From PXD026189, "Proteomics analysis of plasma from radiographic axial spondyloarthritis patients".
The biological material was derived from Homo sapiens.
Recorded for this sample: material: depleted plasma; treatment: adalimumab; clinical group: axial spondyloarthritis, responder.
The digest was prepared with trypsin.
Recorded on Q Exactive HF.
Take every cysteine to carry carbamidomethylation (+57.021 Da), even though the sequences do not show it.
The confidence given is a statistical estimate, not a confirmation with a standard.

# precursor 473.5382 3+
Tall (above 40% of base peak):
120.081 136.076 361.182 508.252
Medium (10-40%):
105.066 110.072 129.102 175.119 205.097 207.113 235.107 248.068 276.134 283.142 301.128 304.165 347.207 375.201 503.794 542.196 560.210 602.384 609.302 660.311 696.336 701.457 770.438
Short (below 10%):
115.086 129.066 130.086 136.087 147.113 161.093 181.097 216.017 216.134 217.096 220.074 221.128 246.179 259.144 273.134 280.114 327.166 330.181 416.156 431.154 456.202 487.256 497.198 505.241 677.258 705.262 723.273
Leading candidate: HYDGSYSTFGER (very strong, 99%)
Modifications: none | Bond coverage: 9 of 11 | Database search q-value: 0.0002 | Neutral mass: 1417.593 Da
Peaks accounted for:
136.076	Imm-Y
120.081	Imm-F
361.182	y3
508.252	y4
560.210	b5
542.196	b5-H2O
175.119	y1
609.302	y5
110.072	Imm-H
696.336	y6
301.128	b2
304.165	y2
205.097	internal-FG
273.134	a2
723.273	b6
181.097	y3²⁺
705.262	b6-H2O
416.156	b3